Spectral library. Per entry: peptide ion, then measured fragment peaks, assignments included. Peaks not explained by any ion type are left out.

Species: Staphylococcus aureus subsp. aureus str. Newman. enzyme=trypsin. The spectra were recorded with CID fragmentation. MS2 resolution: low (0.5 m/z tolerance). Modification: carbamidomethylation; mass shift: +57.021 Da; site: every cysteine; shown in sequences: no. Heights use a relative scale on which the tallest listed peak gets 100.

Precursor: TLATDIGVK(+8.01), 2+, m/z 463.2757
[
187.11 = 25 = a2
215.09 = 19 = b2
286.13 = 5 = b3
424.31 = 2 = y4
454.08 = 36 = precursor-18^2
640.40 = 13 = y6
693.50 = 4 = y7-18
711.46 = 100 = y7
712.52 = 2 = y7+i
]
Match probability: 98%

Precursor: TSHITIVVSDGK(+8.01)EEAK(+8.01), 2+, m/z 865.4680
[
308.15 = 7 = b3-18
326.13 = 12 = b3
411.28 = 7 = a4
439.33 = 17 = b4
484.33 = 6 = y4
522.30 = 24 = b5-18
540.36 = 15 = b5
635.40 = 35 = b6-18
653.35 = 30 = b6
654.25 = 8 = b6+i
677.45 = 32 = y6
688.50 = 6 = b13^2
703.09 = 8 = y13^2
734.51 = 8 = b7-18
752.53 = 51 = b7
753.65 = 11 = b7+i
771.52 = 66 = y14^2
774.53 = 4 = y7-18
788.57 = 13 = b15^2
792.51 = 15 = y7
833.69 = 12 = b8-18
834.51 = 5 = b8-18+i
851.54 = 28 = b8
852.60 = 5 = b8+i
856.33 = 12 = precursor-18^2
879.59 = 39 = y8
938.72 = 6 = b9
978.61 = 62 = y9
979.60 = 6 = y9+i
1053.73 = 12 = b10
1059.73 = 5 = y10-18
1077.67 = 96 = y10
1078.77 = 7 = y10+i
1190.79 = 38 = y11
1191.88 = 5 = y11+i
1273.88 = 7 = y12-18
1291.79 = 100 = y12
1292.88 = 12 = y12+i
1375.83 = 7 = b13
1404.97 = 17 = y13
1406.06 = 4 = y13+i
1505.04 = 15 = b14
1575.90 = 6 = b15
]
Match probability: 99%